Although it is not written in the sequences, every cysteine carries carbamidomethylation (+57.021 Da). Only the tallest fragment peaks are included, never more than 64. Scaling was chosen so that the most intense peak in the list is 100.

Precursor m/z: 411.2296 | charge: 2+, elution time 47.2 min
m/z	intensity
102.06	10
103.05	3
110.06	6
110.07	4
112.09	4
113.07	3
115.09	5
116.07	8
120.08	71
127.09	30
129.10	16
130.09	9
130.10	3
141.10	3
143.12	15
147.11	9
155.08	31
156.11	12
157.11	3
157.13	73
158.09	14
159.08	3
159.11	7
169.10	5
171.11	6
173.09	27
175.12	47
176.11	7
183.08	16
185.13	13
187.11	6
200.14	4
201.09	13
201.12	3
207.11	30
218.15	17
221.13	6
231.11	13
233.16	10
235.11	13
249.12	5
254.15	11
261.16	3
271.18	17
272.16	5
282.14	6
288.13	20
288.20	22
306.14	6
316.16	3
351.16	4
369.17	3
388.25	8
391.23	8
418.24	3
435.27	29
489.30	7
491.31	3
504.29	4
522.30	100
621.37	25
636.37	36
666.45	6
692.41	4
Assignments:
175.12,y1
288.20,y2
435.27,y3
522.30,y4
621.37,y5
692.41,y6
201.09,b2
157.11,y1-H2O
158.09,y1-NH3
271.18,y2-NH3
418.24,y3-NH3
504.29,y4-H2O
183.08,b2-H2O
282.14,b3-H2O
369.17,b4-H2O
102.06,a1
173.09,a2
272.16,a3
143.12,internal AV-CO
159.11,internal VS-CO
169.10,internal VS-H2O
171.11,internal AV
187.11,internal VS
207.11,internal SF-CO
233.16,internal FL-CO
235.11,internal SF
261.16,internal FL
112.09,imm. R-NH3
120.08,imm. F
Suggested sequence: EAVSFLR
Match confidence: 95%
Alternative assignments: EAVSFIR, 5%
Mass alone cannot separate the I and L versions.
Molecular formula: C37H60N10O11
Error: +0.4 ppm
Explained intensity: 56%
Measured neutral mass: 820.445 Da

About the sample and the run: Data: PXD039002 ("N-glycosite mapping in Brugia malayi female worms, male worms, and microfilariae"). The sample was sourced from Brugia malayi. The enzyme used for digestion was trypsin. Fragmentation: HCD; instrument: Q Exactive.